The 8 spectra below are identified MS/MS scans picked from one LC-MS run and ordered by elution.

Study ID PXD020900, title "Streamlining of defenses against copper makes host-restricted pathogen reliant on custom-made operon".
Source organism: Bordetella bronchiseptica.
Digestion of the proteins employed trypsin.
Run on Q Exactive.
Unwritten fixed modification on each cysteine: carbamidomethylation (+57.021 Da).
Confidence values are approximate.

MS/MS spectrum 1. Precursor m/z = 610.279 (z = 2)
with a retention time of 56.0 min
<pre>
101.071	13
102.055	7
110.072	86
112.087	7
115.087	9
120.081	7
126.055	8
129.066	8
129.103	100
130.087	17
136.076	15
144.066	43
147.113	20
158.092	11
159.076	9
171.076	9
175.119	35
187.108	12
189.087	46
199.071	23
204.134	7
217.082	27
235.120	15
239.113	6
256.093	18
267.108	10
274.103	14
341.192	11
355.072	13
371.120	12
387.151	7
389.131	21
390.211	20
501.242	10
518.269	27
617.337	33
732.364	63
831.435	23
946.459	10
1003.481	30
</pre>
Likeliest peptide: DTGDVDVQGSAR (confidence 99%)
Elemental formula: C47H78N16O22; Matched intensity: 53%; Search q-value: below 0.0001; Residues whose order the peaks leave open: D1-T2, G9-A11
Explained peaks:
* 101.071 = imm. Q
* 112.087 = imm. R-NH3
* 158.092 = y1-NH3
* 159.076 = int(TG)
* 175.119 = y1
* 189.087 = a2
* 199.071 = b2-H2O
* 217.082 = b2
* 256.093 = b3-H2O
* 274.103 = b3
* 371.120 = b4-H2O
* 387.151 = int(GDVD)
* 389.131 = b4
* 390.211 = y4
* 501.242 = y5-NH3
* 518.269 = y5
* 617.337 = y6
* 732.364 = y7
* 831.435 = y8
* 946.459 = y9
* 1003.481 = y10

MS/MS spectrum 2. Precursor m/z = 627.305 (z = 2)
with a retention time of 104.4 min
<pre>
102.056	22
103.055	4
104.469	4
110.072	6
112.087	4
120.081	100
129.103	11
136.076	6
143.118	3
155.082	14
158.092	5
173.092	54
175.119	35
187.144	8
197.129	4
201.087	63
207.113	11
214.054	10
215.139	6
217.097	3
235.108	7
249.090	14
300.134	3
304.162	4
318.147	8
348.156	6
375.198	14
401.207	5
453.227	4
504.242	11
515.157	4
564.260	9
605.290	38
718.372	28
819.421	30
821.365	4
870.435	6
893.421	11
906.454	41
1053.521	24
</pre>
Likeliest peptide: AEFSTLTEAER (confidence 99%)
Elemental formula: C53H84N14O21; Matched intensity: 81%; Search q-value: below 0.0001; Residues whose order the peaks leave open: A1-E2
Explained peaks:
* 102.056 = imm. E
* 112.087 = imm. R-NH3
* 120.081 = imm. F
* 158.092 = y1-NH3
* 173.092 = a2
* 175.119 = y1
* 187.144 = int(TL-CO)
* 197.129 = int(TL-H2O)
* 201.087 = b2
* 207.113 = int(FS-CO)
* 215.139 = int(TL)
* 217.097 = int(FS-H2O)
* 235.108 = int(FS)
* 304.162 = y2
* 348.156 = b3
* 375.198 = y3
* 401.207 = y7-H2O++
* 504.242 = y4
* 605.290 = y5
* 718.372 = y6
* 819.421 = y7
* 906.454 = y8
* 1053.521 = y9

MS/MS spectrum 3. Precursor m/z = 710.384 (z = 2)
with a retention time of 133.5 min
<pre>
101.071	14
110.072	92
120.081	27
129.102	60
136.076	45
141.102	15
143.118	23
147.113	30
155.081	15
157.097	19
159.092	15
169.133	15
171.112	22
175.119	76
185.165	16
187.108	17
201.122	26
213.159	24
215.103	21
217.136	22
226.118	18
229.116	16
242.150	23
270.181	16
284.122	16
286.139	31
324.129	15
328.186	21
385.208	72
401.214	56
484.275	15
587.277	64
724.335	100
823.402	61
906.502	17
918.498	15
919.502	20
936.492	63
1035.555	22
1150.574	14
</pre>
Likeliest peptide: VGLDVLVHGEPER (confidence 99%)
Elemental formula: C62H102N18O20; Matched intensity: 77%; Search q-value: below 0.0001; Residues whose order the peaks leave open: V1-G2, G9-E10, P11-E12
Explained peaks:
* 110.072 = imm. H
* 129.102 = a2
* 143.118 = int(GL-CO)
* 157.097 = b2
* 171.112 = int(GL)
* 175.119 = y1
* 185.165 = int(VL-CO)
* 187.108 = int(DV-CO)
* 201.122 = int(LD-CO)
* 213.159 = int(VL)
* 215.103 = int(DV)
* 229.116 = int(LD)
* 270.181 = b3
* 284.122 = int(GEP)
* 286.139 = int(GLD)
* 324.129 = int(HGE)
* 328.186 = int(LDV)
* 385.208 = b4
* 401.214 = y3
* 484.275 = b5
* 587.277 = y5
* 724.335 = y6
* 823.402 = y7
* 936.492 = y8
* 1035.555 = y9
* 1150.574 = y10

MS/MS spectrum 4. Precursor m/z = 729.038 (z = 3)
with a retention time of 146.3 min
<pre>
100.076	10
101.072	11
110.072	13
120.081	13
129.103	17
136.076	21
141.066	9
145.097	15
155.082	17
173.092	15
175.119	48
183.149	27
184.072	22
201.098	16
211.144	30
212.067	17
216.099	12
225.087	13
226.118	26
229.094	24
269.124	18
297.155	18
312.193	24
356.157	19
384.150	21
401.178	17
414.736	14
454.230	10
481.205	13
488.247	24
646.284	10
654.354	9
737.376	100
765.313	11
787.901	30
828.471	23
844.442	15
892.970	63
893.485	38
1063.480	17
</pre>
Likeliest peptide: ATNNPLTPQAYADLARPSER (confidence 90%)
Elemental formula: C93H149N29O32; Matched intensity: 75%; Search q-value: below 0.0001; Residues whose order the peaks leave open: A1-T2, P8-D13, L14-R16, P17-E19
Explained peaks:
* 101.072 = imm. Q
* 136.076 = imm. Y
* 145.097 = a2
* 155.082 = b2-H2O
* 173.092 = b2
* 175.119 = y1
* 183.149 = int(PL-CO)
* 201.098 = int(NN-CO)
* 211.144 = int(PL)
* 216.099 = int(TN)
* 226.118 = int(PQ)
* 229.094 = int(NN)
* 269.124 = b3-H2O
* 297.155 = int(PQA)
* 312.193 = int(PLT)
* 384.150 = b4-NH3
* 401.178 = b4
* 414.736 = y7++
* 481.205 = b5-NH3
* 488.247 = y4
* 646.284 = int(PQAYAD)
* 737.376 = y13++
* 787.901 = y14++
* 828.471 = y7
* 844.442 = y15++
* 892.970 = y16++

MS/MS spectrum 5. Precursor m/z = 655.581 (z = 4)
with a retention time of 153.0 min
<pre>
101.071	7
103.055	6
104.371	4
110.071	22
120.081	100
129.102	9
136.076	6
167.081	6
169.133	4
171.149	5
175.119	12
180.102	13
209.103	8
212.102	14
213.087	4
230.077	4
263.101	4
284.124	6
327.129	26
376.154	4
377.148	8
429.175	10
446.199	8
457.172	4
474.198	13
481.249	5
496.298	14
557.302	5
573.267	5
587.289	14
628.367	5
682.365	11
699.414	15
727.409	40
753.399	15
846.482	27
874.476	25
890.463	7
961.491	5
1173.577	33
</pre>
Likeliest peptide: LRETGVAFPNDFVPDAHAADLHAR (confidence 90%)
Elemental formula: C116H175N35O35; Matched intensity: 82%; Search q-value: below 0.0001; Residues whose order the peaks leave open: L1-G5, V6-A7, P9-V13, P14-D15, A19-D20, L21-A23
Explained peaks:
* 110.071 = imm. H
* 120.081 = imm. F
* 175.119 = y1
* 209.103 = int(AH)
* 212.102 = int(PN)
* 213.087 = int(PD)
* 230.077 = int(ND)
* 263.101 = int(DF)
* 284.124 = int(PDA)
* 327.129 = int(PND)
* 474.198 = int(FPND)
* 481.249 = y9++
* 496.298 = y4
* 557.302 = b5
* 573.267 = int(PNDFV)
* 587.289 = y11++
* 682.365 = y6
* 699.414 = a7
* 727.409 = b7
* 753.399 = y7
* 846.482 = a8
* 874.476 = b8
* 890.463 = y8
* 961.491 = y9
* 1173.577 = y11

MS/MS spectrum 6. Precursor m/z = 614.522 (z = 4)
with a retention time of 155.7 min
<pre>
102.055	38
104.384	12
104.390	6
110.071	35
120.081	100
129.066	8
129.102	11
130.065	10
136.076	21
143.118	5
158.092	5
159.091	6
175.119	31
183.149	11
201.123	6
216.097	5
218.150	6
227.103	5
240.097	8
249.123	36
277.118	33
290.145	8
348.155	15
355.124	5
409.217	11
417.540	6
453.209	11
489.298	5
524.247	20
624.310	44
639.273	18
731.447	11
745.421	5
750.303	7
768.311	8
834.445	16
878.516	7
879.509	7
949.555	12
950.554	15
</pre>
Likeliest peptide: YGHNTVYDHMALDGLEDAYDR (confidence 90%)
Elemental formula: C106H151N29O37S; Matched intensity: 32%; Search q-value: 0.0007; Residues whose order the peaks leave open: Y1-L15
Explained peaks:
* 102.055 = imm. E
* 110.071 = imm. H
* 136.076 = imm. Y
* 158.092 = y1-NH3
* 175.119 = y1
* 290.145 = y2
* 453.209 = y3
* 524.247 = y4
* 639.273 = y5
* 750.303 = y6-H2O
* 768.311 = y6

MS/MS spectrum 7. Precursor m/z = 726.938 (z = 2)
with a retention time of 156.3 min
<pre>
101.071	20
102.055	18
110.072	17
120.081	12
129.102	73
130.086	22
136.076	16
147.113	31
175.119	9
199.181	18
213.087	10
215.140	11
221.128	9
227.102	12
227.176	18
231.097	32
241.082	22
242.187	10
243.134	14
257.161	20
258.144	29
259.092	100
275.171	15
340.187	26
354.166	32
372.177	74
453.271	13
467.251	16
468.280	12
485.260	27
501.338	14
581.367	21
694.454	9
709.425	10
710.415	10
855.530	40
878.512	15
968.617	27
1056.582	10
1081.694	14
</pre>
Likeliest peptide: EELLIKPELLQK (confidence 99%)
Elemental formula: C67H117N15O20; Matched intensity: 85%; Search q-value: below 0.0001; Residues whose order the peaks leave open: K6-E8
Explained peaks:
* 101.071 = imm. Q
* 102.055 = a1
* 129.102 = y1-H2O
* 130.086 = y1-NH3
* 147.113 = y1
* 199.181 = int(LL-CO)
* 215.140 = int(EL-CO)
* 227.102 = int(PE)
* 227.176 = int(LL)
* 231.097 = a2
* 241.082 = b2-H2O
* 242.187 = int(IK)
* 243.134 = int(EL)
* 257.161 = y2-H2O
* 258.144 = y2-NH3
* 259.092 = b2
* 275.171 = y2
* 340.187 = int(PEL)
* 354.166 = b3-H2O
* 372.177 = b3
* 453.271 = int(PELL)
* 467.251 = b4-H2O
* 468.280 = int(IKPE)
* 485.260 = b4
* 501.338 = y4
* 710.415 = y6-NH3
* 855.530 = y7
* 968.617 = y8
* 1081.694 = y9

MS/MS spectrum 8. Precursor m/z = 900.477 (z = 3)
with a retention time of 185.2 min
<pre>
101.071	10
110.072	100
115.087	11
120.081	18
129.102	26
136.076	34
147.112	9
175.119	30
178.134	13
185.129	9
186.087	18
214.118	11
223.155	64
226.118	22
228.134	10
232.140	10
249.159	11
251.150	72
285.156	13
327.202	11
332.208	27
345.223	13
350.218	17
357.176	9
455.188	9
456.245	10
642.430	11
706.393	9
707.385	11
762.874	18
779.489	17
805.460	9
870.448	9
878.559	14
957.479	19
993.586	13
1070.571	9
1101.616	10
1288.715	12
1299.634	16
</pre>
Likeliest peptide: HLVNLEVVNTYEGTHDVHALILGR (confidence 99%)
Elemental formula: C120H191N35O36; Matched intensity: 68%; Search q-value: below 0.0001; Residues whose order the peaks leave open: H1-L2, N4-E6, V8-E12, G13-H15, A19-I21
Explained peaks:
* 110.072 = imm. H
* 136.076 = imm. Y
* 175.119 = y1
* 185.129 = int(AL)
* 214.118 = int(VN)
* 223.155 = a2
* 228.134 = int(NL)
* 232.140 = y2
* 251.150 = b2
* 327.202 = int(LVN)
* 332.208 = b3-H2O
* 345.223 = y3
* 350.218 = b3
* 357.176 = int(NLE)
* 456.245 = int(VNLE)
* 642.430 = y6
* 706.393 = b6
* 779.489 = y7
* 805.460 = b7
* 878.559 = y8
* 993.586 = y9
* 1101.616 = b10-H2O
* 1288.715 = y12